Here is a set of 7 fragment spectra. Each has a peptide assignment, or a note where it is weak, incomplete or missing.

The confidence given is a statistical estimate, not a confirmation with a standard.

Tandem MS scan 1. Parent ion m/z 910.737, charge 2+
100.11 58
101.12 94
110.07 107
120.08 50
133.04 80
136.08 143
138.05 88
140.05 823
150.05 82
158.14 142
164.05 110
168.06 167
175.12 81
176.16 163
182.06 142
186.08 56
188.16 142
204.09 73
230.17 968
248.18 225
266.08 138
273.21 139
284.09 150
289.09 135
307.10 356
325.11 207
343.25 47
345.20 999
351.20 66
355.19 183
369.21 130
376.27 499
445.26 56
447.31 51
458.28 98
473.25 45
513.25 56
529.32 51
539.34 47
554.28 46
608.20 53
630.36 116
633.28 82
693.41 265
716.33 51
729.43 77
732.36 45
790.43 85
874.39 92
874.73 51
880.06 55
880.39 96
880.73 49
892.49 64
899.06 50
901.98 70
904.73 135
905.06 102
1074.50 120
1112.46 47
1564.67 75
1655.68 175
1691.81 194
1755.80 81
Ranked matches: none found
Measured neutral mass: 1819.459 Da

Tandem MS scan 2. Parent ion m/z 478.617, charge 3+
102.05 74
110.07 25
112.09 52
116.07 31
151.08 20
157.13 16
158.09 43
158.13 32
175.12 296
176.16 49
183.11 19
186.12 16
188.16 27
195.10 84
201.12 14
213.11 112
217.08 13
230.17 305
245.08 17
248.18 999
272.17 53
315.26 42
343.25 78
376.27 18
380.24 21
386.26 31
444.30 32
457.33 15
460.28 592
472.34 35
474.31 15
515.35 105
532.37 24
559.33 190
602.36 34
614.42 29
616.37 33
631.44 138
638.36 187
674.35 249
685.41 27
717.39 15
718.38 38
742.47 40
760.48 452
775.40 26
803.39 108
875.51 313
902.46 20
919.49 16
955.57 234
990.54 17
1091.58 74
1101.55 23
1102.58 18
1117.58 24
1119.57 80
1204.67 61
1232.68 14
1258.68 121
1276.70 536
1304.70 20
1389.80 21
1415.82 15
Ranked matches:
#1 (+229.16)-TLDDDLRK(+229.16)	toss-up
#2 (+229.16)-LTDDDLRK(+229.16)	long shot
Measured neutral mass: 1432.829 Da
Annotation (best match):
y1: 376.27
y2: 532.37
y4: 760.48
y5: 875.51
y6: 990.54
b2: 444.30
b3: 559.33
b4: 674.35
b6: 902.46
y2-17: 515.35
y4-18: 742.47
immonium R-17: 112.09
cleaved tag: 230.17

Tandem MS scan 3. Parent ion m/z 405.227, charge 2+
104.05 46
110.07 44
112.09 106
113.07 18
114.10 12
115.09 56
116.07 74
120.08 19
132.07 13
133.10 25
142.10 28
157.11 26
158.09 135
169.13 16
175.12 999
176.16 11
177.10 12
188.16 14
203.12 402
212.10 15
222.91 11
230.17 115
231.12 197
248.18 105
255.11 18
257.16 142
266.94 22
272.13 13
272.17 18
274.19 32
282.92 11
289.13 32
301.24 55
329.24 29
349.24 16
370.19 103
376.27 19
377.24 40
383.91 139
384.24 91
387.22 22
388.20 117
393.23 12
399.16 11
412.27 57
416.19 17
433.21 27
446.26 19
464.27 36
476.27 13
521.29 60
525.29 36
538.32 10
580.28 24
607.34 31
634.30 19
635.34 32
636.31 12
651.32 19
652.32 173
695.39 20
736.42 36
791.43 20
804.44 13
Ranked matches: no peptide assigned
Measured neutral mass: 808.439 Da

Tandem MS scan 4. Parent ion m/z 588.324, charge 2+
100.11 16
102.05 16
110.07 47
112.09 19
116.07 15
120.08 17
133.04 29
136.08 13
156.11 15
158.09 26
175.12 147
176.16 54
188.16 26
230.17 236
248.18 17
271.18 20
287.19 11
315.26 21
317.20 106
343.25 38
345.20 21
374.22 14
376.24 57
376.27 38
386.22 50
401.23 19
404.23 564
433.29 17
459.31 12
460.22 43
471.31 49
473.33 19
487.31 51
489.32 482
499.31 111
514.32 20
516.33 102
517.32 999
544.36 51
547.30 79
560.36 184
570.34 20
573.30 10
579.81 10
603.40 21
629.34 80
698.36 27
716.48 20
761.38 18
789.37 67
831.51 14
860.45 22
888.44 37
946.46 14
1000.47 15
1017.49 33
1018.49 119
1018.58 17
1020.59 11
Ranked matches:
#1 (+229.16)-GNIDC(+57.02)VLR	very likely
Monoisotopic mass: 1174.6331 Da; Bonds covered: 7 of 7; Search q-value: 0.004; Protein: Hydrolase RBBP9 (NEMVEDRAFT_v1g234790, A7S2A5); Measured neutral mass: 1174.633 Da
Annotation:
y1: 175.12
y4: 547.30
b1: 287.19
b2: 401.23
b3: 514.32
b4: 629.34
b5: 789.37
b6: 888.44
y1-17: 158.09
y2-17: 271.18
a5: 761.38
a6: 860.45
precursor-17(2+): 579.81
immonium R-17: 112.09
immonium C(cam): 133.04
cleaved tag: 230.17

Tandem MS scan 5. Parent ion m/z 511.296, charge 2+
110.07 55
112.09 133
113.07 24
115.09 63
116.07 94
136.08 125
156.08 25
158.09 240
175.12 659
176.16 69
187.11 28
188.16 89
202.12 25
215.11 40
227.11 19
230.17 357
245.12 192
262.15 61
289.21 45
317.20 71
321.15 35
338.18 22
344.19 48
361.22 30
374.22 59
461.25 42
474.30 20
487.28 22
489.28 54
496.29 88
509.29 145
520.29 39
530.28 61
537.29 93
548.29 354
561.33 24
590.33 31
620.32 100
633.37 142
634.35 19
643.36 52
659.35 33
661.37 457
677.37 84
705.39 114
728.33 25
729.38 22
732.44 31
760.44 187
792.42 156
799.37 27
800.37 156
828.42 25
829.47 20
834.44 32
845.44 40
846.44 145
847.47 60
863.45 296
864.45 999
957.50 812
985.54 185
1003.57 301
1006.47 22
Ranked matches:
#1 (+229.16)-SGSSIVSR	near certain
Monoisotopic mass: 1020.5767 Da; Bonds covered: 7 of 7; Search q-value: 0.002; Protein: Uncharacterized protein (NEMVEDRAFT_v1g199564, A7RN39); Measured neutral mass: 1020.577 Da
Annotation:
y1: 175.12
y2: 262.15
y3: 361.22
y4: 474.30
y5: 561.33
y7: 705.39
b1: 317.20
b2: 374.22
b3: 461.25
b4: 548.29
b5: 661.37
b6: 760.44
b7: 847.47
y1-17: 158.09
y2-17: 245.12
y3-17: 344.19
b4-18: 530.28
b5-18: 643.36
a1: 289.21
a4: 520.29
a5: 633.37
a6: 732.44
immonium R-17: 112.09
cleaved tag: 230.17

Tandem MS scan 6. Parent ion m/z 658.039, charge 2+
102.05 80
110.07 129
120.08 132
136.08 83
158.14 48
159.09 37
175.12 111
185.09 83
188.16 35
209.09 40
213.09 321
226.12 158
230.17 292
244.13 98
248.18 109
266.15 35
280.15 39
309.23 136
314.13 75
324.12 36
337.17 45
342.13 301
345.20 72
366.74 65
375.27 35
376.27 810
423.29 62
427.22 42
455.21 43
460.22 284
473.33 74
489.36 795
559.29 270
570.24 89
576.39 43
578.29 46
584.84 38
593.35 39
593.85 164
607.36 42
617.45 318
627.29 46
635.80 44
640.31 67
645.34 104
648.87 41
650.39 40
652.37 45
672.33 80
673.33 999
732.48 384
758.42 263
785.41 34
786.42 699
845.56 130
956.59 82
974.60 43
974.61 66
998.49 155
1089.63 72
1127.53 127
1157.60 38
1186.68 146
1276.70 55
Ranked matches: no confident match
Measured neutral mass: 1314.063 Da

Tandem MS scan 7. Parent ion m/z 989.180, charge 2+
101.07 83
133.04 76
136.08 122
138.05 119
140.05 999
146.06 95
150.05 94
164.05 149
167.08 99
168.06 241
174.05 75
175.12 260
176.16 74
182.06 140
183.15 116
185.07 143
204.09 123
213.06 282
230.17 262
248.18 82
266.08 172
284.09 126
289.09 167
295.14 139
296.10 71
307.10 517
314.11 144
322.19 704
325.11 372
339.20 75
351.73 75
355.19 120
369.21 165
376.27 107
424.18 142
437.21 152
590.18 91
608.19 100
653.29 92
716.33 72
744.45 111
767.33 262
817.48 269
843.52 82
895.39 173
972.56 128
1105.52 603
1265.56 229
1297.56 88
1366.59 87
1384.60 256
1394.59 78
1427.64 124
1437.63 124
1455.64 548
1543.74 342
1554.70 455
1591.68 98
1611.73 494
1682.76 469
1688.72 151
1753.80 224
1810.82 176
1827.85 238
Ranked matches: unknown
Measured neutral mass: 1976.345 Da

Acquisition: This sample is of Nematostella vectensis origin. enzyme=trypsin. The measurements were made on Q Exactive.